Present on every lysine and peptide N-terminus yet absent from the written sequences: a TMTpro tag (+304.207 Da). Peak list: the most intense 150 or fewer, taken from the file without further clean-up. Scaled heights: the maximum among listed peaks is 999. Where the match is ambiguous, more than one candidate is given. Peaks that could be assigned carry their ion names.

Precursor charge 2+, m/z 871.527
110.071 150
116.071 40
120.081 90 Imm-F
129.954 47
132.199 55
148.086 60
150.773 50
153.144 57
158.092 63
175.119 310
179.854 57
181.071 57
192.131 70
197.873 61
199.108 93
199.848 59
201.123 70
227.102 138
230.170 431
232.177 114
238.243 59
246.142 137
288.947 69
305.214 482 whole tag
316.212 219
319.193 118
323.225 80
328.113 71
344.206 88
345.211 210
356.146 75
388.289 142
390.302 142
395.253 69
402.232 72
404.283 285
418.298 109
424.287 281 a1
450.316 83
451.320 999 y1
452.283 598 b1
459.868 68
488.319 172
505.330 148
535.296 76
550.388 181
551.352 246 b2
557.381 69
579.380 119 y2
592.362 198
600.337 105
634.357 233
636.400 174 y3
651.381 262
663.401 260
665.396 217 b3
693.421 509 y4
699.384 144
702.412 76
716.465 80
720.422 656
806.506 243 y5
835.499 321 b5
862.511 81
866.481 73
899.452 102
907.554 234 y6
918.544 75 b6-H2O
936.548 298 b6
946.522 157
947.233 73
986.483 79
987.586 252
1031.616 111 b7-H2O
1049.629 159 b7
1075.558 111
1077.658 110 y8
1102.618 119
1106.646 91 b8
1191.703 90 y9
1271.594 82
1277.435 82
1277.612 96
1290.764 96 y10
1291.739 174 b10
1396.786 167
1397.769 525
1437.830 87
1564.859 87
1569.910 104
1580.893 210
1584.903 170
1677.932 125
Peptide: FVNGLTLGGQK
Confidence: high, 99%
Molecular formula: C67[13C]14H134N16[15N]4O21
Calculated monoisotopic mass: 1741.0384 Da
Intensity explained: 37%
Bonds covered: 9 of 10
Source protein: Profilin-1 (Pfn1, P62962)
Protein's organism: Mus musculus
Residues the ladder does not order: G4-L5

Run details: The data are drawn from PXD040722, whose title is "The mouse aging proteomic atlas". The sample was prepared from Mus musculus. Conditions of this sample: strain: C57BL/6J; genotype: wild type; mixed in run: ages 6, 15, 24 and 30 months. The protease here was trypsin. Acquisition was done on Orbitrap Fusion Lumos.